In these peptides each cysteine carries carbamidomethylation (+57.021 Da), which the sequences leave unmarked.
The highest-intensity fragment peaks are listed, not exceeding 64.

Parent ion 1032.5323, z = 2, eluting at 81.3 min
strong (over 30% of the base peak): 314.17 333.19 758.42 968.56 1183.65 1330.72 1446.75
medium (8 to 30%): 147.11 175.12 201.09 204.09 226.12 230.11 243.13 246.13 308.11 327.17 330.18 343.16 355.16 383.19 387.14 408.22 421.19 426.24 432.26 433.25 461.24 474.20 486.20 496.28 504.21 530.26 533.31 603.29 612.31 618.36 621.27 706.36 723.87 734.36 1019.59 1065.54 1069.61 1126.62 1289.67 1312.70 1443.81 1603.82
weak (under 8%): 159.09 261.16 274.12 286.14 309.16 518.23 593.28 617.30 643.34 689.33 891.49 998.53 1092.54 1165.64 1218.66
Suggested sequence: AELFCIFGGTPLPQTVWK
Certainty: confident
Competing matches: none close
Modifications: only the fixed ones
Molecular formula: C98H146N22O25S
Precursor error: -2.4 ppm
Explained intensity: 68%
Taxon: Psylliodes chrysocephalus
Measured neutral mass: 2063.050 Da
Fragment annotation: 147.11 y1, 159.09 W immonium, 201.09 b2, 226.12 int. PQ, 230.11 int. QT, 243.13 int. EL, 246.13 int. CI-CO, 261.16 int. LF, 274.12 int. CI, 308.11 int. FC, 309.16 int. PQT-H2O, 314.17 b3, 327.17 int. PQT, 333.19 y2, 421.19 int. LFC, 426.24 int. PQTV, 432.26 y3, 433.25 a4, 461.24 b4, 533.31 y4, 593.28 a5, 612.31 int. PQTVW, 621.27 b5, 706.36 a6, 734.36 b6, 758.42 y6, 968.56 y8, 1069.61 y9, 1126.62 y10, 1165.64 y11-H2O, 1183.65 y11, 1312.70 y12-H2O, 1330.72 y12, 1443.81 y13, 1603.82 y14

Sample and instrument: The sample originates from Psylliodes chrysocephalus. The sample: material: whole body, adult females (pool of 4). Digestion was done with trypsin. The instrument was Q Exactive, and the fragmentation method was HCD.